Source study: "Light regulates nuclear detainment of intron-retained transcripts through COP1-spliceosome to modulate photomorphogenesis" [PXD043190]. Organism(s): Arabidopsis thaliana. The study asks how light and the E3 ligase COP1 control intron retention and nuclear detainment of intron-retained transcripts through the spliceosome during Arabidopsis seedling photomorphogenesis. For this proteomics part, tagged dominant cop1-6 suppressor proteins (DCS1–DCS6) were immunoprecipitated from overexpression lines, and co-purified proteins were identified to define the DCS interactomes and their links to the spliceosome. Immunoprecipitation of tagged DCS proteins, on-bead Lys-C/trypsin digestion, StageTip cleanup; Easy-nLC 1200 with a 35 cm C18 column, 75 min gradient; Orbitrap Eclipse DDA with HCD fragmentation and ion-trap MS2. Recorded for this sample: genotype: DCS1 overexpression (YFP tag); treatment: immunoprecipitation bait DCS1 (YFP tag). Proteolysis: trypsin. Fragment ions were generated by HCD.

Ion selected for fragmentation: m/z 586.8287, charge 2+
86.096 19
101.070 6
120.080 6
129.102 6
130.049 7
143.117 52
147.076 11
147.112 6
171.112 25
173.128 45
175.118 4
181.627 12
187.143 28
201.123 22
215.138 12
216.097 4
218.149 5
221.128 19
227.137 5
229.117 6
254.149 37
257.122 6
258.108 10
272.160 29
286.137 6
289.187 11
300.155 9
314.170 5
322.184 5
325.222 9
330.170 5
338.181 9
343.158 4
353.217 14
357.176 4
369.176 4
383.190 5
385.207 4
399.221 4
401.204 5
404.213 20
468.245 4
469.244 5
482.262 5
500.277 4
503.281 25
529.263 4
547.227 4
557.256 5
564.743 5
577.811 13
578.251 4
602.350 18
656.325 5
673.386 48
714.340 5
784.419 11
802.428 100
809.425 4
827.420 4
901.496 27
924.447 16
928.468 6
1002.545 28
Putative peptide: GITVEAVVDAAK
Confidence: 0.99
Precursor error: -1.7 ppm | Intensity explained: 70% | Bonds covered: 10 of 11 | Stretches of unproven order: G1-I2
Peak identities:
- y1 +K, 147.112
- y2 +A, 218.149
- y3 +A, 289.187
- y4 +D, 404.213
- y5 +V, 503.281
- y6 +V, 602.350
- y7 +A, 673.386
- y8 +E, 802.428
- y9 +V, 901.496
- y10 +T, 1002.545
- b2 +GI, 171.112
- b3 +T, 272.160
- y1-H2O, 129.102
- y2-NH3, 201.123
- y8-H2O, 784.419
- b3-H2O, 254.149
- b4-H2O, 353.217
- b5-H2O, 482.262
- a2, 143.117
- internal IT-CO, 187.143
- internal IT, 215.138
- internal VE, 229.117
- internal DAA, 258.108
- internal VDA, 286.137
- internal VEA, 300.155
- internal VVD, 314.170
- internal VDAA, 357.176
- internal AVVD, 385.207
- internal VEAV, 399.221
- internal TVEA, 401.204
- immonium L/I, 86.096